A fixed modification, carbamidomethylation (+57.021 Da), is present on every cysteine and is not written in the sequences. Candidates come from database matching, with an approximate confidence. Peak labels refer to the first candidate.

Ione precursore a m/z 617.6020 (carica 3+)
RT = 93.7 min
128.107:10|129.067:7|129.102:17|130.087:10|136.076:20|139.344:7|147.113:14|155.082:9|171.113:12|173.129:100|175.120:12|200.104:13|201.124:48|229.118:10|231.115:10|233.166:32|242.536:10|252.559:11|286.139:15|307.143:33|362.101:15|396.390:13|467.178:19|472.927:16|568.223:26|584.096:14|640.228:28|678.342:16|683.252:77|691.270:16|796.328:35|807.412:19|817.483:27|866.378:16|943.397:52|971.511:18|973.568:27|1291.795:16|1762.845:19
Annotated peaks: 147.11 -> y1 +K; 307.14 -> y2 +C; 467.18 -> y3 +C; 568.22 -> y4 +T; 683.25 -> y5 +D; 796.33 -> y6 +L; 943.40 -> y7 +F; 201.12 -> b2 +TV; 129.10 -> y1-H2O; 130.09 -> y1-NH3; 866.38 -> y14-H2O^2; 691.27 -> b6-H2O; 173.13 -> a2; 200.10 -> internal-AQ; 229.12 -> internal-LD; 231.12 -> internal-VM; 362.10 -> internal-MDD
Top candidate: TVMDDFAQFLDTCCK, probability 99%
Chemical formula: C78H119N19O27S3; Calculated mass: 1849.7685 Da; Error: +8.5 ppm; Explained intensity: 59%; Bond coverage: 8 of 14; Protein match: Albumin (Alb, P07724); Precursor neutral mass: 1849.784 Da

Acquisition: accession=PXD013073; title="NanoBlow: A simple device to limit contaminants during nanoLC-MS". Taxon: Mus musculus. Sample details: material: brain tryptic digest; dose: 100 ng peptide injected. Protease used: trypsin. Run on Q Exactive, fragmented with HCD.